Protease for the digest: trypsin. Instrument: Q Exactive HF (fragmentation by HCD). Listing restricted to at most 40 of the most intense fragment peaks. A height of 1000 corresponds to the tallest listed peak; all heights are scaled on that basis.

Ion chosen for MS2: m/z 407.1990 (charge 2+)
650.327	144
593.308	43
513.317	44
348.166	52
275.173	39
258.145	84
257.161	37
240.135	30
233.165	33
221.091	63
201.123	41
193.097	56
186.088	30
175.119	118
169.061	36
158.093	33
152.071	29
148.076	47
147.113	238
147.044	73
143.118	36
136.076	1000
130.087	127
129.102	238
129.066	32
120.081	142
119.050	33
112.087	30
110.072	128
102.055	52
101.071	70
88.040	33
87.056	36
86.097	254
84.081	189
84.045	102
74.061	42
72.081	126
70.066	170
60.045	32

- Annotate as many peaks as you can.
  y1 +K = 147.113, y2 +Q = 275.173, y4++ +GF = 240.135, y6 +GG = 593.308, y7 +G = 650.327, b2 +YG = 221.091, y1-H2O = 129.102, y1-NH3 = 130.087, y2-H2O = 257.161, y2-NH3 = 258.145, a2 = 193.097, immonium Q-NH3 = 84.045, immonium K-NH3 = 84.081, immonium Q = 101.071, immonium F = 120.081, immonium Y = 136.076

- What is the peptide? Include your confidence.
  YGGGGFQK
Conf.: 0.99

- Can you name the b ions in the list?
  b2.

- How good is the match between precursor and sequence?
  Since the calculated m/z is 407.1981, the error works out to +2.1 ppm.